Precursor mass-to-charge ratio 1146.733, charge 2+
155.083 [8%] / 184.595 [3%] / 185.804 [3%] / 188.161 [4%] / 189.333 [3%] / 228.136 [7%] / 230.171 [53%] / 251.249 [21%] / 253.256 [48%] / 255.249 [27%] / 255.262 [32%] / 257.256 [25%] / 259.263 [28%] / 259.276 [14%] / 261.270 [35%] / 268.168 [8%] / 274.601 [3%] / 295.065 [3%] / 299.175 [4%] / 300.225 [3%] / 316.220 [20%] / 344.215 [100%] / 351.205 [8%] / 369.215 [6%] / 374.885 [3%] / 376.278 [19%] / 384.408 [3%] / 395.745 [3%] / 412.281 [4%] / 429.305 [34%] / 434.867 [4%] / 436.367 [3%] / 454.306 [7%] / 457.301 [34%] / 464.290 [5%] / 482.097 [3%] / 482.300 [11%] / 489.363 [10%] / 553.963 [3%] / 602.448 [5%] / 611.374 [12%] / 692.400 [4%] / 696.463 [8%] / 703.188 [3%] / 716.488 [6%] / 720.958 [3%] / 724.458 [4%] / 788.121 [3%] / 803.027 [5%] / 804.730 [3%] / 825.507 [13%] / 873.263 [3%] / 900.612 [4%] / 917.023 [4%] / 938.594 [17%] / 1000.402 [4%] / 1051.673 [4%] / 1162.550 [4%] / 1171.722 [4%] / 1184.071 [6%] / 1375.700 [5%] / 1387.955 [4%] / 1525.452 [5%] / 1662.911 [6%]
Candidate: (tmt)-NIPGITLINVQALNLLK(tmt) 0.99
Modifications: a TMT 6/10/11-plex tag on the N-terminus and a TMT 6/10/11-plex tag on K17 | Formula: C100[13C]8H188N24[15N]2O27 | Theoretical neutral mass: 2291.4346 Da | Share of listed intensity explained: 50% | Bonds covered: 12 of 16 | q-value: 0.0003 | Protein's organism: Mytilus galloprovincialis | Precursor neutral mass: 2291.451 Da
Interpreted peaks:
155.083 [8%] [n/a] / 184.595 [3%] [n/a] / 185.804 [3%] [n/a] / 188.161 [4%] [n/a] / 189.333 [3%] [n/a] / 228.136 [7%] [n/a] / 230.171 [53%] [intact tag] / 251.249 [21%] [n/a] / 253.256 [48%] [n/a] / 255.249 [27%] [n/a] / 255.262 [32%] [n/a] / 257.256 [25%] [n/a] / 259.263 [28%] [n/a] / 259.276 [14%] [n/a] / 261.270 [35%] [n/a] / 268.168 [8%] [internal-IPG] / 274.601 [3%] [n/a] / 295.065 [3%] [n/a] / 299.175 [4%] [internal-VQA] / 300.225 [3%] [n/a] / 316.220 [20%] [a1] / 344.215 [100%] [b1] / 351.205 [8%] [n/a] / 369.215 [6%] [internal-PGIT] / 374.885 [3%] [n/a] / 376.278 [19%] [y1] / 384.408 [3%] [n/a] / 395.745 [3%] [n/a] / 412.281 [4%] [n/a] / 429.305 [34%] [a2] / 434.867 [4%] [n/a] / 436.367 [3%] [n/a] / 454.306 [7%] [internal-LNLL] / 457.301 [34%] [b2] / 464.290 [5%] [n/a] / 482.097 [3%] [n/a] / 482.300 [11%] [internal-PGITL] / 489.363 [10%] [y2] / 553.963 [3%] [n/a] / 602.448 [5%] [y3] / 611.374 [12%] [b4] / 692.400 [4%] [n/a] / 696.463 [8%] [a5] / 703.188 [3%] [n/a] / 716.488 [6%] [y4] / 720.958 [3%] [n/a] / 724.458 [4%] [b5] / 788.121 [3%] [n/a] / 803.027 [5%] [n/a] / 804.730 [3%] [n/a] / 825.507 [13%] [b6] / 873.263 [3%] [n/a] / 900.612 [4%] [y6] / 917.023 [4%] [n/a] / 938.594 [17%] [b7] / 1000.402 [4%] [n/a] / 1051.673 [4%] [b8] / 1162.550 [4%] [n/a] / 1171.722 [4%] [n/a] / 1184.071 [6%] [n/a] / 1375.700 [5%] [n/a] / 1387.955 [4%] [n/a] / 1525.452 [5%] [n/a] / 1662.911 [6%] [n/a]

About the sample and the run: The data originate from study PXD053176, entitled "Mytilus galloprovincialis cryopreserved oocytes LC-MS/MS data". The sample analysed here came from Mytilus galloprovincialis. Experimental condition: material: oocytes; multiplexed conditions: seawater control, DMSO 1.5 M, ethylene glycol 1.5 M, each cryoprotectant with flash freezing or monitored slow freezing; fraction: 8. Cleavage enzyme: trypsin. The measurements were made on LTQ Orbitrap Elite.